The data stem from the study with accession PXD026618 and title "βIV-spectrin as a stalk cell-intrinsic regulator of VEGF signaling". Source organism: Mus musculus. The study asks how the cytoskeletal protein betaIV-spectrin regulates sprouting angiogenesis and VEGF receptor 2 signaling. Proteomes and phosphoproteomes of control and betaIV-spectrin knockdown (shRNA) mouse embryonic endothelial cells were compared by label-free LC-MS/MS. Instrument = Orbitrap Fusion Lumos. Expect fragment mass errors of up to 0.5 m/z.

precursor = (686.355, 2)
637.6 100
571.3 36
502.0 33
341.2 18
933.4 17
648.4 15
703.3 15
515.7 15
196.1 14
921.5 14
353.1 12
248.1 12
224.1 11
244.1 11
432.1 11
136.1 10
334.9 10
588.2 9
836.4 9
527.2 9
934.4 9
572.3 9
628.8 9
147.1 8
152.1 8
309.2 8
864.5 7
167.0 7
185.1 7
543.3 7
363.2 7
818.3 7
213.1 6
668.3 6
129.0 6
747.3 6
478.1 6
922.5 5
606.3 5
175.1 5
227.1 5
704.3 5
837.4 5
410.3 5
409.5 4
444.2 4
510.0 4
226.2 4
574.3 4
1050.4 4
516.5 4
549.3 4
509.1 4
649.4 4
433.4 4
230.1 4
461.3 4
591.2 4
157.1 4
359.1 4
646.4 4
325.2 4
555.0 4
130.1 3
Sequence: REATLPPVS[Phospho]PPK, very high
Modified residues: phosphorylation on S9
Elemental formula: C58H99N16O20P
Calculated mass: 1370.6959 Da
Taxon: Mus musculus
Assigned peaks: 147.1 y1, 244.1 y2, 341.2 y3, 353.1 y6++, 571.3 b5, 668.3 b6, 334.9 b6++, 864.5 b8, 226.2 y2-H2O, 227.1 y2-NH3, 410.3 y4-H3PO4, 509.1 y5-H3PO4, 606.3 y6-H3PO4, 703.3 y7-H3PO4, 747.3 b7-H2O, 933.4 b9-H3PO4, 515.7 b10-H3PO4++, 543.3 a5, 836.4 a8, 637.6 p-H3PO4++, 572.3 b5 isotope, 934.4 b9-H3PO4 isotope